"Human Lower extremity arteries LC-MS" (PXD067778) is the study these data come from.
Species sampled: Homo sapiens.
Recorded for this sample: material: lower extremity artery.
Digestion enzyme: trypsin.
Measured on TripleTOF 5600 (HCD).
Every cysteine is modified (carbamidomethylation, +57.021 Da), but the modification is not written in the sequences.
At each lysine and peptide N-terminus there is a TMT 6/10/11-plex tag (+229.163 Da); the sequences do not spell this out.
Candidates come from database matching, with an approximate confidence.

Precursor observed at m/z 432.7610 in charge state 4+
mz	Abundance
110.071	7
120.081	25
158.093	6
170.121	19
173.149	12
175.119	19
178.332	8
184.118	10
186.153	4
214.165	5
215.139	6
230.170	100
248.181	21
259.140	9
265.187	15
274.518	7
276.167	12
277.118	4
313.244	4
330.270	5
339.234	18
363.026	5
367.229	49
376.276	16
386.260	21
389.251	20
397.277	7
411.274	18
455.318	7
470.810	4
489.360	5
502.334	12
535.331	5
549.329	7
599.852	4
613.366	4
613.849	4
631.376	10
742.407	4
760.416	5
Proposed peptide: HPKFEEILTR (0.99)
Mods: only the fixed ones
Formula: C74[13C]8H132N18[15N]2O20
Monoisotopic mass: 1727.0136 Da
Share of listed intensity explained: 69%
Backbone bonds with an ion: 8 of 9
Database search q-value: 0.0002
Neutral mass: 1727.015 Da
Stretches of unproven order: P2-K3
Peak labels:
H immonium	110.071
F immonium	120.081
y1-NH3	158.093
y1	175.119
b1(2+)	184.118
int(LT)	215.139
tag ion	230.170
y2-NH3	259.140
b3(3+)	274.518
y2	276.167
int(FE)	277.118
a1	339.234
b1	367.229
y3	389.251
b3(2+)	411.274
int(PK)	455.318
y4	502.334
b5(2+)	549.329
y5-H2O	613.366
b6(2+)	613.849
y5	631.376
y6-H2O	742.407
y6	760.416